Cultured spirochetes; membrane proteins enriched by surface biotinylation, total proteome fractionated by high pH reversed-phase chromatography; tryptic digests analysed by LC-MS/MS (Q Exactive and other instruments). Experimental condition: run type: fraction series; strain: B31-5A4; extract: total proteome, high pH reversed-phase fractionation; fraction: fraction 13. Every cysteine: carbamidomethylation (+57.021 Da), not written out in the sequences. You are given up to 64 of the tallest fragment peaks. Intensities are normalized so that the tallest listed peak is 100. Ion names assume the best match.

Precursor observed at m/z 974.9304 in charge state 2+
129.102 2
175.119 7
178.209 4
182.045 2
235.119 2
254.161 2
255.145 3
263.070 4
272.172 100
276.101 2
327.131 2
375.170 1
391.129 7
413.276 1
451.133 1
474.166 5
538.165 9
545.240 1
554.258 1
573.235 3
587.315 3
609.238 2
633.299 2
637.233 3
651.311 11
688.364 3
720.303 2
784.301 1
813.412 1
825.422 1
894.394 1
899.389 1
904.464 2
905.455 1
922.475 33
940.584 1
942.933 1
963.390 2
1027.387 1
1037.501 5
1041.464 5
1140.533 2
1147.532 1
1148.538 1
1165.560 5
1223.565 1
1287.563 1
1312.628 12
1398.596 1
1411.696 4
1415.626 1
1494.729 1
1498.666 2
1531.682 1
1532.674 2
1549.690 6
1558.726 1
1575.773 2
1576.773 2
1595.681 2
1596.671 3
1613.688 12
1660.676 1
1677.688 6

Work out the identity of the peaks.
y1 (175.119), y2 (272.172), y5 (587.315), y6 (688.364), y7 (825.422), y8 (922.475), y9 (1037.501), y10 (1165.560), y11 (1312.628), y12 (1411.696), y13 (1558.726), b2 (263.070), b3 (391.129), b4 (538.165), b5 (637.233), b6 (784.301), b8 (1027.387), b14 (1677.688), y2-H2O (254.161), y2-NH3 (255.145), y8-H2O (904.464), y8-NH3 (905.455), y10-NH3 (1148.538), y13-CH4SO (1494.729), b3-CH4SO (327.131), b4-CH4SO (474.166), b5-CH4SO (573.235), b6-CH4SO (720.303), b8-CH4SO (963.390), b13-CH4SO (1498.666), b14-CH4SO (1613.688), b14-NH3 (1660.676), a5 (609.238), prec-CH4SO++ (942.933), PH internal (235.119), M[Oxidation]Q internal (276.101), QM[Oxidation]V internal (375.170), PHTSLD internal (651.311)

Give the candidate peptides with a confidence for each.
DM[Oxidation]QM[Oxidation]VFQDPHTSLDPR
P(correct): 0.99

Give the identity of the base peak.
m/z 272.172: y2, the last 2 residues (PR), charge 1+.

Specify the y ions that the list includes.
y1, y2, y5, y6, y7, y8, y9, y10, y11, y12 and y13.

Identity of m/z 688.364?
The ion at m/z 688.364 is y6, corresponding to the last 6 residues (TSLDPR), charge 1+.